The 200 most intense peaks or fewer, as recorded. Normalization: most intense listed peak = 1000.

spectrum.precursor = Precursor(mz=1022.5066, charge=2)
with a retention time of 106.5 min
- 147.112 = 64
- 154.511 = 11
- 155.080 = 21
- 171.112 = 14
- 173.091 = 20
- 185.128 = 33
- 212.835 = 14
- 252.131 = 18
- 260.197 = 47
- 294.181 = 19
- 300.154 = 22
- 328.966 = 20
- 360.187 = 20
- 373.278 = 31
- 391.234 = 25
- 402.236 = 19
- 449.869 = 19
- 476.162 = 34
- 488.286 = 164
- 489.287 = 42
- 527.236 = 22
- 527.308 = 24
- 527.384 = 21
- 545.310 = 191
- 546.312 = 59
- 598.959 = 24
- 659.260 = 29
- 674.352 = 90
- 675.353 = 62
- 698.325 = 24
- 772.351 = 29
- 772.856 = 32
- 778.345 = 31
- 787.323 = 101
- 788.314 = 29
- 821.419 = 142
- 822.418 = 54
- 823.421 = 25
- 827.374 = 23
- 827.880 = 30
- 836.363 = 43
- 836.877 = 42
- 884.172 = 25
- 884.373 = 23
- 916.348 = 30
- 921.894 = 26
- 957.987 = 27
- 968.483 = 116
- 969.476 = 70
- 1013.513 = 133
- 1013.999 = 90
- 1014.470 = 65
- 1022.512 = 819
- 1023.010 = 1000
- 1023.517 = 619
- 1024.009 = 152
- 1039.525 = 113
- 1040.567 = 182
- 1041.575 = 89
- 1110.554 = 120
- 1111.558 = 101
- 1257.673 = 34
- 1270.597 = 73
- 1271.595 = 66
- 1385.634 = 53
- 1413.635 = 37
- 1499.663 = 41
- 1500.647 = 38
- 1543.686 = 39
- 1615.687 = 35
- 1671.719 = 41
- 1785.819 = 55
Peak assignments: 147.112 -> y1 +K, 260.197 -> y2 +I, 373.278 -> y3 +L, 1257.673 -> y11, 957.987 -> y16^2, 659.260 -> b5, 787.323 -> b6 +Q, 884.373 -> b7 +P, 1413.635 -> b12, 1671.719 -> b14 +EE, 836.363 -> b14^2, 698.325 -> b12-H2O^2, 827.374 -> b14-H2O^2, 1013.513 -> p-H2O^2, 1013.999 -> p-NH3^2, 827.880 -> b14-H2O^2 iso1
Possible peptides: {"ERDEEQPELSTVEELIK": 0.99}
PTMs: none
Molecular formula: C86H142N22O35
Monoisotopic mass: 2043.0008 Da
Share of listed intensity explained: 13%
Backbone bonds with an ion: 8 of 16
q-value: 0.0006
Measured neutral mass: 2042.999 Da
Order not shown by the fragments: R2-E5, E8-V12
Further peaks fit a co-eluting peptide: LATGSDDNC[+57.0215]AAFFEGPPFK, charge 2, m/z 1022.46; its peaks: 185.128 -> b2, 294.181 -> y2, 391.234 -> y3, 488.286 -> y4, 545.310 -> y5, 674.352 -> y6, 821.419 -> y7, 968.483 -> y8, 1039.525 -> y9, 1110.554 -> y10, 1499.663 -> y13

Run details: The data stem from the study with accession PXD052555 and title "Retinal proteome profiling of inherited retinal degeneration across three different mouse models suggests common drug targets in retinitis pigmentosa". The sample is from Mus musculus. Conditions of this sample: material: retina; genotype: wild type; health: healthy; time: postnatal day 38; setting: dark rearing to postnatal day 28, then cyclic light rearing for 9 days; sex: female. Proteins were cut into peptides with trypsin. Spectra from Q Exactive, fragmentation method HCD.